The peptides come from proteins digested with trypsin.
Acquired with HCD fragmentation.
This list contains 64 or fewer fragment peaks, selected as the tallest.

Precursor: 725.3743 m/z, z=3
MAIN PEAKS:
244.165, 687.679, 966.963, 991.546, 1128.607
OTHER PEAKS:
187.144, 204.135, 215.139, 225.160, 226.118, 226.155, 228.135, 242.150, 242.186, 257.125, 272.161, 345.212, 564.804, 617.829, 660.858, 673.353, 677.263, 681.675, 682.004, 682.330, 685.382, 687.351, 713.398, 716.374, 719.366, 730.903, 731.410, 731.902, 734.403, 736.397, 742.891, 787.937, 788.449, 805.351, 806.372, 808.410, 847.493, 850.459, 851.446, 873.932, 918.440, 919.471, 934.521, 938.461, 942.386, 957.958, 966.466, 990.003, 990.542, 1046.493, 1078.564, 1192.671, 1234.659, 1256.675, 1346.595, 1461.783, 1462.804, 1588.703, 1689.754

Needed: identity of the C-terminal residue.
That is lysine (K).

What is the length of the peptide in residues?
Length: 19 residues.

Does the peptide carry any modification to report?
Yes, specifically deamidation on Q16.

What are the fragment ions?
y2 +PK (244.17), y3 +T (345.21), y6 +FLQ(+0.98) (734.40), y7 +L (847.49), y8 +S (934.52), y9 +G (991.55), y10 +H (1128.61), y10²⁺ (564.80), y11 +Q (1256.68), y12²⁺ +L (685.38), y13²⁺ +D (742.89), y14²⁺ +M (808.41), y15²⁺ +M (873.93), y16²⁺ +E (938.46), y17²⁺ +G (966.96), y18³⁺ +K (687.68), b2 +LK (242.19), b7 (805.35), b8 +L (918.44), b9 +Q (1046.49), y2-H2O (226.16), y17-H2O²⁺ (957.96), b2-NH3 (225.16), precursor-H2O³⁺ (719.37), internal LQ (242.15)

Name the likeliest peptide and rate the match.
LKGEMMDLQHGSLFLQ(+0.98)TPK, probability 0.99